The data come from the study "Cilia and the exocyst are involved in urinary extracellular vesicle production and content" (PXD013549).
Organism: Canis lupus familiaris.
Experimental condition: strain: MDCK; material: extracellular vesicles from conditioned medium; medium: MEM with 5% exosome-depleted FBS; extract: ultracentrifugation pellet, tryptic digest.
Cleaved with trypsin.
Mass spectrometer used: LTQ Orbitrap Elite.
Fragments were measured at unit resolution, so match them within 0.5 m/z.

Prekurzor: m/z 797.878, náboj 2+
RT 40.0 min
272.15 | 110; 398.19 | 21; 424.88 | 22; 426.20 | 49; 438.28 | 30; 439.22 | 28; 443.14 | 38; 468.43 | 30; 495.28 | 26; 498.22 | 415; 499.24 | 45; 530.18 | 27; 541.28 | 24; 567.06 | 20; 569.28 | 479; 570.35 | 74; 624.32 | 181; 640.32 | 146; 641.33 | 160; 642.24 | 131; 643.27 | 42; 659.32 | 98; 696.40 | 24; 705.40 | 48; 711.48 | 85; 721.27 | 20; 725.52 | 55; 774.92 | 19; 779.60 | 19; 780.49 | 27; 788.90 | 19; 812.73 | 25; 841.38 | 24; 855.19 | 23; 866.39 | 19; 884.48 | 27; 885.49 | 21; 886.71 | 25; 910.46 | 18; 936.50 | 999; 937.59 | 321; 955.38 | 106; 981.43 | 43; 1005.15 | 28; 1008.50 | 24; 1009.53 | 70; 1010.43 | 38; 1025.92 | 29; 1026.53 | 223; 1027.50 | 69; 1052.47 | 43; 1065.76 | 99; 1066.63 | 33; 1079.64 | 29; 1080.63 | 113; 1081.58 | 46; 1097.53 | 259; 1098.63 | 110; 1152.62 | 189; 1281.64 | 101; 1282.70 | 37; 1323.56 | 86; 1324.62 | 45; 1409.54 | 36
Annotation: 272.15 = y(2), 426.20 = b(5)-NH3, 443.14 = b(5), 498.22 = y(4), 499.24 = y(4) isotope, 530.18 = b(6), 569.28 = y(5), 570.35 = y(5) isotope, 640.32 = y(6), 641.33 = b(7)-H2O, 659.32 = b(7), 696.40 = y(14)-H2O 2+, 705.40 = y(14) 2+, 711.48 = y(7), 866.39 = b(9)-H2O, 884.48 = b(9), 936.50 = y(9), 937.59 = y(9) isotope, 955.38 = b(10), 1008.50 = b(11)-H2O, 1009.53 = b(11)-NH3, 1010.43 = b(11)-NH3 isotope, 1026.53 = b(11), 1027.50 = b(11) isotope, 1079.64 = b(12)-H2O, 1080.63 = b(12)-NH3, 1081.58 = b(12)-NH3 isotope, 1097.53 = b(12), 1098.63 = b(12) isotope, 1152.62 = y(11), 1281.64 = y(12), 1282.70 = y(12) isotope, 1323.56 = b(14), 1324.62 = b(14) isotope, 1409.54 = y(14)
Peptide call: (+57.02)-GAGAESEPQAAAPEPR
Assignment confidence: low
Lower-ranked matches: GAGAE(+57.02)SEPQAAAPEPR - very low
Positional isomers that this scan does not fully resolve.